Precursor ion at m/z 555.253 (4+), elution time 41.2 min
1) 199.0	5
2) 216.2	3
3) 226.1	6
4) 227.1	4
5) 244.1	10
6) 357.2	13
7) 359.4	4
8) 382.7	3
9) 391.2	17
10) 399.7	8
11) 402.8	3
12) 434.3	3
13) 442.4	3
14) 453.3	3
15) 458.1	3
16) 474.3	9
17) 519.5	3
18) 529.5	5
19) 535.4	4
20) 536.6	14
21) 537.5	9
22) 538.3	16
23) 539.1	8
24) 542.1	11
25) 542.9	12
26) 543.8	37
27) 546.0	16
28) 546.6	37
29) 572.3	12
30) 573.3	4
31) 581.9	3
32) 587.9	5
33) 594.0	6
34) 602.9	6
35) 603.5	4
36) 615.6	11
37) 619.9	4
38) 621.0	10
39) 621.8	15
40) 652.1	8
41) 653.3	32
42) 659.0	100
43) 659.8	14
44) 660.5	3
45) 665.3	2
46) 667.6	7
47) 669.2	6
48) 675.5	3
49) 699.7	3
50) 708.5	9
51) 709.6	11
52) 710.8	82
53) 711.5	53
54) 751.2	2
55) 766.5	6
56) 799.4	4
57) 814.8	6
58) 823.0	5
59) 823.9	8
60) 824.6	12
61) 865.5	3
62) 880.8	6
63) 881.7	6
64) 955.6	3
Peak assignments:
538.3 y8(2+)
602.9 y9(2+)
710.8 y11(2+)
474.3 y11(3+)
823.9 y13(2+)
244.1 b2
357.2 b3
399.7 b7(2+)
621.0 b11(2+)
226.1 b2-H2O
572.3 b5 or b10(2+)
Candidates:
  NEITNPESEEPC(cam)HLHYDK(+6)	99%
Explained intensity: 24%
Bond coverage: 7 of 17
Protein match: S-methyl-5'-thioadenosine phosphorylase (MEU1, Q07938)
Protein's organism: Saccharomyces cerevisiae
Neutral mass: 2216.983 Da

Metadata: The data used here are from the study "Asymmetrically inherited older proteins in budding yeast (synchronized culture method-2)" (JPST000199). The sample under study is from Saccharomyces cerevisiae. Recorded for this sample: run type: fraction series; material: mother cells; time: one synchronized cell cycle from virgin G1 cells; fraction: 4. The proteins underwent trypsin digestion. Acquisition was done on LTQ Orbitrap. Fragment tolerance: 0.5 m/z.